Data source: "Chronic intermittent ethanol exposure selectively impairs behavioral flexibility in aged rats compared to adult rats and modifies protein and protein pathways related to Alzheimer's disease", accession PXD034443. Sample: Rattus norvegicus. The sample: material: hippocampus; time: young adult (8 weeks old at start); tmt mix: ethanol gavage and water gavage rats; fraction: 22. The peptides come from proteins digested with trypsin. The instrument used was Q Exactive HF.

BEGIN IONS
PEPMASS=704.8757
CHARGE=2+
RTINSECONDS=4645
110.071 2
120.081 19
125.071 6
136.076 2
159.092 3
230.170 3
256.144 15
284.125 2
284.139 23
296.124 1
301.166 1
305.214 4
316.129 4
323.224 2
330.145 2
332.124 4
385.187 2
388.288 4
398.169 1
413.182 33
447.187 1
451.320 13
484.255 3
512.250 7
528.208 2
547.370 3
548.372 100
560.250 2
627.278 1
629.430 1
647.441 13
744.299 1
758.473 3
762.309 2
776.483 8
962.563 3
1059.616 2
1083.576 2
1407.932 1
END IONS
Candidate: DSFPWEVPK[TMTpro] (confidence 99%)
Modifications: a TMTpro tag on K9; Calculated mass: 1407.7359 Da; Mass error: +0.7 ppm; Bond coverage: 6 of 8; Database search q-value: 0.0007; Neutral mass: 1407.737 Da; Residues whose order the peaks leave open: D1-F3
Matched peaks: y1 = 451.320, y2 = 548.372, y3 = 647.441, y4 = 776.483, y5 = 962.563, y6 = 1059.616, b4 = 447.187, b6 = 762.309, y3-H2O = 629.430, y4-H2O = 758.473, b3-H2O = 332.124, b6-H2O = 744.299, int. PW-CO = 256.144, int. PW = 284.139, int. WE = 316.129, int. PWE = 413.182, int. PWEV = 512.250, int. FPWE = 560.250, imm. F = 120.081, imm. W = 159.092, cleaved tag = 305.214